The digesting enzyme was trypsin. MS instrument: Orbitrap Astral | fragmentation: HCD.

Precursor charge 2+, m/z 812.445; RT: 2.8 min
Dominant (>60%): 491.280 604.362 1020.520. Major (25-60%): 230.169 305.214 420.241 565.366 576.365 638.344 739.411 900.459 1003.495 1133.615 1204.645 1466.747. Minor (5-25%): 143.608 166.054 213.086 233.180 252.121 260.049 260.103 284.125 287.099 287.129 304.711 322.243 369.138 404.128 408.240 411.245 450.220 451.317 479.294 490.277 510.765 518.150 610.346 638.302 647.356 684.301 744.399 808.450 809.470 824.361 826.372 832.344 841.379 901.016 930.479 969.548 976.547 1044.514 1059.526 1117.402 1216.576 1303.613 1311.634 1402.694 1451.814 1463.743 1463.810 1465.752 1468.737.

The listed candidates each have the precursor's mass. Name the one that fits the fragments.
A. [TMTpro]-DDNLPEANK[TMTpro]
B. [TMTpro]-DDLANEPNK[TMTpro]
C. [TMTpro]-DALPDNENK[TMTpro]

Result: C, [TMTpro]-DALPDNENK[TMTpro].

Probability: 99%
Marked peaks: y_1 451.317; y_2 565.366; y_4 808.450; y_6 1020.520; y_6^2+ 510.765; y_7 1133.615; y_8 1204.645; b_1 420.241; b_2 491.280; b_3 604.362; b_6 930.479; b_7 1059.526; y_6-NH3 1003.495; a_3 576.365; internal PD 213.086; cleaved tag 305.214